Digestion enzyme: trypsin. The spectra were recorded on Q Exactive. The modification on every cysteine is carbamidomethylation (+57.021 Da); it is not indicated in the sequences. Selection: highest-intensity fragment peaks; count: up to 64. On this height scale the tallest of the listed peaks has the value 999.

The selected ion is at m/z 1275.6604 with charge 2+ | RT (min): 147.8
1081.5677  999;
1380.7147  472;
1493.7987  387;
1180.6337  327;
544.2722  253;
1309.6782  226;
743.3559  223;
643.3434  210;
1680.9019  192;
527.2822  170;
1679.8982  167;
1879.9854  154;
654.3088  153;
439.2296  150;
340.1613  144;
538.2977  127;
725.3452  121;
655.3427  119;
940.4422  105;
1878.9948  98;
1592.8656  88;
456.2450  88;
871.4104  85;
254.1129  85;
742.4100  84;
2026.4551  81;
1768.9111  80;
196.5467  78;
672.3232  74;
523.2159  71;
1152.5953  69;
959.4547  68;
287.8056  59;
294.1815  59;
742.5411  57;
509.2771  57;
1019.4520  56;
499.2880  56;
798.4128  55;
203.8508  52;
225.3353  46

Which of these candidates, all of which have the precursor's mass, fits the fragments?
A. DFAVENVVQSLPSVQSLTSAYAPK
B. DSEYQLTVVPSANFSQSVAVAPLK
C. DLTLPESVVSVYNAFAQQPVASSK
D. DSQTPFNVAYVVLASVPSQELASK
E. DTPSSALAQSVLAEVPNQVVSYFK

Option E: DTPSSALAQSVLAEVPNQVVSYFK. Ion types: b and y; matched: 0 for A, 0 for B, 0 for C, 0 for D and 15 for E.

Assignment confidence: very high
Peak annotations: y2 (294.1815), int PNQ (340.1613), int VPNQ (439.2296), int PSSAL (456.2450), int PSSALA (527.2822), int PNQVV (538.2977), y4 (544.2722), y5 (643.3434), b7-H2O (654.3088), b7 (672.3232), b8-H2O (725.3452), y6 (742.4100), b8 (743.3559), b9 (871.4104), b10-H2O (940.4422), y9 (1081.5677), b12-H2O (1152.5953), y10 (1180.6337), y11 (1309.6782), y12 (1380.7147), y13 (1493.7987), y14 (1592.8656), y15 (1679.8982), y15 M+1 (1680.9019), y17 (1878.9948), y17 M+1 (1879.9854)